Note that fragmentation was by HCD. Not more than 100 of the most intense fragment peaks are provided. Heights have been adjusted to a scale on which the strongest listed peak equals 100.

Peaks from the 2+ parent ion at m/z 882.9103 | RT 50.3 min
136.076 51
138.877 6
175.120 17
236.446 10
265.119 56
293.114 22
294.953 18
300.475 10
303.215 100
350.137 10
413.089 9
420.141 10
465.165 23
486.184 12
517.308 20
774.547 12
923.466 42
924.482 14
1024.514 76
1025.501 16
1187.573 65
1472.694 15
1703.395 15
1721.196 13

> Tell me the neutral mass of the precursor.
1763.806 Da, found by subtracting 1.00728 from the m/z and multiplying the difference by 2.

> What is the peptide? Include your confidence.
1. YEGDIYTYQDVDKR, 0.99

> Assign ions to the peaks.
175.120: y1 +R, 303.215: y2 +K, 517.308: y4 +VD, 923.466: y7 +YQD, 1024.514: y8 +T, 1187.573: y9 +Y, 1472.694: y12 +GDI, 293.114: b2 +YE, 350.137: b3 +G, 465.165: b4 +D, 265.119: a2, 136.076: imm Y

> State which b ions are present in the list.
b2, b3 and b4.

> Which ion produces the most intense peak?
The ion at m/z 303.215 is y2, corresponding to the last 2 residues (KR), charge 1+.

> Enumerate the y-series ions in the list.
y1, y2, y4, y7, y8, y9 and y12.

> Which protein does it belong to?
Long-chain fatty acid transport protein 6 (SLC27A6, Q9Y2P4), residues 75 to 88.